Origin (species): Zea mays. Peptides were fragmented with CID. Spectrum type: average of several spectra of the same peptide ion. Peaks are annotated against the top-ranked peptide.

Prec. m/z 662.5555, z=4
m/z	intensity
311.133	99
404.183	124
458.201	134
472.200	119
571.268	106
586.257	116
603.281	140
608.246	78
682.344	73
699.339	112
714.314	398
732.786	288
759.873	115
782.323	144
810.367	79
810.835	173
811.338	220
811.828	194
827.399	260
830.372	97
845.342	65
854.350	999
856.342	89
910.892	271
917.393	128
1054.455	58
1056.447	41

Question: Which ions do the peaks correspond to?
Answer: 472.200 y3 | 571.268 y4 | 830.372 y6 | 917.393 y7 | 1054.455 y8 | 732.786 y11++ | 782.323 y12++ | 810.835 y13++ | 854.350 y14++ | 910.892 y15++ | 311.133 b2 | 458.201 b3 | 586.257 b4 | 714.314 b5 | 827.399 b6 | 845.342 y14-H2O++ | 810.367 b6-NH3 | 404.183 FQQ internal | 811.338 y13++ 13C | 811.828 y13++ 13C2

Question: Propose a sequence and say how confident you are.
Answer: YFFQQLISGVSYC(cam)HSMQVC(cam)HR - 0.99

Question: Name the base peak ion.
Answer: What appears at m/z 854.350 is y14++, namely the last 14 residues (SGVSYCHSMQVCHR), charge 2+.